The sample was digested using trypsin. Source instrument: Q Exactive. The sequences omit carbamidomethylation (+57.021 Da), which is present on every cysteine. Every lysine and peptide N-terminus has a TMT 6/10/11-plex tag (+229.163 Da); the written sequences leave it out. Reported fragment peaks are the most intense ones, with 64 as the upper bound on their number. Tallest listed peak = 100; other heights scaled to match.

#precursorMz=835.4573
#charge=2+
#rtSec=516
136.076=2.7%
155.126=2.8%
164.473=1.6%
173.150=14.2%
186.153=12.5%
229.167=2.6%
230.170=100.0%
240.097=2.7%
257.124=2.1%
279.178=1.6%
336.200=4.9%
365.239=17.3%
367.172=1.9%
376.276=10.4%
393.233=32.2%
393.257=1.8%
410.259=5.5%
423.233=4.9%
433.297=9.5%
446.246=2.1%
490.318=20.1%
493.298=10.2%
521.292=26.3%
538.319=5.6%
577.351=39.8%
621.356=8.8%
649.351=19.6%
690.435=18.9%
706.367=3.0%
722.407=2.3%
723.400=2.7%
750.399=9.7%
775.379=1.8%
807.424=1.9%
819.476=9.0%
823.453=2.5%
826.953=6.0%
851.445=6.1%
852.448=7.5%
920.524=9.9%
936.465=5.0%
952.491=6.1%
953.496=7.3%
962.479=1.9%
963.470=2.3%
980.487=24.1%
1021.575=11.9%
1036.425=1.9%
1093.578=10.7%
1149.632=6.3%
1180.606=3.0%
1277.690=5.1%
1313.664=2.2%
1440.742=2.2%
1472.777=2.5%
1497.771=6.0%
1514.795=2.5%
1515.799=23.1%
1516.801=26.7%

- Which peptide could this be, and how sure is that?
  1. YQQTTEISGGK | high

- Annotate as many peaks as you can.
  imm Y at 136.076, intact tag at 230.170, int QQ at 257.124, a1 at 365.239, y1 at 376.276, b1 at 393.233, y2 at 433.297, y3 at 490.318, a2 at 493.298, b2 at 521.292, y4 at 577.351, a3 at 621.356, b3 at 649.351, y5 at 690.435, a4 at 722.407, b4 at 750.399, y6 at 819.476, a5 at 823.453, p-NH3++ at 826.953, b5 at 851.445, y7 at 920.524, a6 at 952.491, a6 isotope at 953.496, b6-H2O at 962.479, b6-NH3 at 963.470, b6 at 980.487, y8 at 1021.575, b7 at 1093.578, y9 at 1149.632, b8 at 1180.606, y10 at 1277.690